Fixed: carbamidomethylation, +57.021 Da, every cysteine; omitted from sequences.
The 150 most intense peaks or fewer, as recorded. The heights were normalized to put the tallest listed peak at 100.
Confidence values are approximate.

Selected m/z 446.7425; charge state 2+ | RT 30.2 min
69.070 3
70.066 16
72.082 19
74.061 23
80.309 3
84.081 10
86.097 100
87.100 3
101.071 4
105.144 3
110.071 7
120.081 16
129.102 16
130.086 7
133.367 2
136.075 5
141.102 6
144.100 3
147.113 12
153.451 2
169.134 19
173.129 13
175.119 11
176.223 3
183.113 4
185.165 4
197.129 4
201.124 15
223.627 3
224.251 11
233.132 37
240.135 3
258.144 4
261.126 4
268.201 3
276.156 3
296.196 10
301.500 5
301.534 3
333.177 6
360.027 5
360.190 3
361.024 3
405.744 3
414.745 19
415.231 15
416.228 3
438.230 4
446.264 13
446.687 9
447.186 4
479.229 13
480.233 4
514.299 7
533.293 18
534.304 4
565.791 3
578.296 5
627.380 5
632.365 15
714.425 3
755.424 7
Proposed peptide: M[Oxidation]IVSLGEK
Probability: 90%
Next best: none
Elemental formula: C38H69N9O13S
Calculated monoisotopic mass: 891.4736 Da
Precursor error: -3.5 ppm
Precursor neutral mass: 891.470 Da
Assigned peaks: immonium L/I = 86.097, a2 = 233.132, precursor-64^2+ = 414.745, immonium V = 72.082, y5 = 533.293, y1-18 = 129.102, internal SL = 201.124, y6 = 632.365, internal SL-28 = 173.129, y1 = 147.113, b3-64 = 296.196, immonium K-17 = 84.081, y1-17 = 130.086, y3 = 333.177, b2 = 261.126, precursor-17^2+ = 438.230, b2-64 = 197.129, internal SL-18 = 183.113, y2-18 = 258.144, y2 = 276.156, immonium L/I isotope = 87.100, b3 = 360.190

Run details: The sample under study is from Streptomyces peucetius subsp. caesius. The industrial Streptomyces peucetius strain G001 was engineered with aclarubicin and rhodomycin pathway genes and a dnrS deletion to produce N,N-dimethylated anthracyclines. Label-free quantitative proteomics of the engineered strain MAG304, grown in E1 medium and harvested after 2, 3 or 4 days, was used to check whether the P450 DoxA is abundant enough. Peptides were produced with trypsin as the protease. The peptide ions were fragmented by HCD; the mass spectrometer was Q Exactive HF.